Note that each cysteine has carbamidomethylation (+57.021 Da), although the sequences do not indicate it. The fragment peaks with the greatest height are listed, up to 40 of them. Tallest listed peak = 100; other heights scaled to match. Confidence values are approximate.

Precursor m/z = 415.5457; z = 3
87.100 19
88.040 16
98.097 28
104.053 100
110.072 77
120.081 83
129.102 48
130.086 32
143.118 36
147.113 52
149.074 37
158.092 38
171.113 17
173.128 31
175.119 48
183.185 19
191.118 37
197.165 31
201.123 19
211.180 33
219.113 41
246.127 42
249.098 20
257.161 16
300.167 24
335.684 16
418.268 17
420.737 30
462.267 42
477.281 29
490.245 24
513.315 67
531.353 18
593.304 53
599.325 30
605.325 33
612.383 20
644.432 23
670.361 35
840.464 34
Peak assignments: {"175.119": "y1", "462.267": "y4", "599.325": "y5", "300.167": "y5++", "670.361": "y6", "335.684": "y6++", "840.464": "y8", "420.737": "y8++", "477.281": "y9++", "158.092": "y1-NH3", "104.053": "immonium M", "110.072": "immonium H"}
Assignment: MCLGLAHSLSR (0.99)
Elemental formula: C51H89N17O15S2 | Calculated mass: 1243.6165 Da | Error: -1.0 ppm | Matched intensity: 35% | Cleavages seen: 6 of 10 | Protein match: Nucleolar protein 58 (NOP58, Q9Y2X3) | Residues: 138-148 | Observed mass: 1243.615 Da

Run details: This one is from Homo sapiens. The fragmentation method was HCD.